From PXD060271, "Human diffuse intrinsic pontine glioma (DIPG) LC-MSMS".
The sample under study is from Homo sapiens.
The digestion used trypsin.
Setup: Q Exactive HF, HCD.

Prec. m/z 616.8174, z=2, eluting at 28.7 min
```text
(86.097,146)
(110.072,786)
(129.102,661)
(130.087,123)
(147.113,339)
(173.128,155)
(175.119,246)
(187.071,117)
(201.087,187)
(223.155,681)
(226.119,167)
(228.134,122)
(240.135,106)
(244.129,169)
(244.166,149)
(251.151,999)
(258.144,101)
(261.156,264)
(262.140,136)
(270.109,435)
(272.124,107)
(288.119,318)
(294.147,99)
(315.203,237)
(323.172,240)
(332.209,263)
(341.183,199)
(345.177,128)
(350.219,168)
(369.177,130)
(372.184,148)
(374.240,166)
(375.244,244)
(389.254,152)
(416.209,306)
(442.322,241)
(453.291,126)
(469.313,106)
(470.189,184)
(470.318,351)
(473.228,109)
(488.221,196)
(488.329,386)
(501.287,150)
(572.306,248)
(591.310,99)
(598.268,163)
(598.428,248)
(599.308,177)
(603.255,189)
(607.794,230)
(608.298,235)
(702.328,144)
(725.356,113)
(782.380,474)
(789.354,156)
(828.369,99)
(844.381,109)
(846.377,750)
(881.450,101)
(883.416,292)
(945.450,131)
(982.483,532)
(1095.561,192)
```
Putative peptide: HLVYESDKNK
Certainty: firm
Elemental formula: C54H85N15O18
Precursor error: +0.4 ppm
Cleavages seen: 7 of 9
From protein: Reticulocalbin-1 (RCN1, Q15293)
Location: 287-296
Explained peaks: b2+ at 251.151 | H immonium at 110.072 | a2+ at 223.155 | y1-H2O+ at 129.102 | y8+ at 982.483 | y1+ at 147.113 | y7+ at 883.416 | y2+ at 261.156 | b3-H2O+ at 332.209 | precursor-NH3++ at 608.298 | y9+ at 1095.561 | y2-NH3+ at 244.129 | b3+ at 350.219 | y3+ at 389.254 | L/I immonium at 86.097 | y1-NH3+ at 130.087 | b7+ at 844.381 | y5+ at 591.310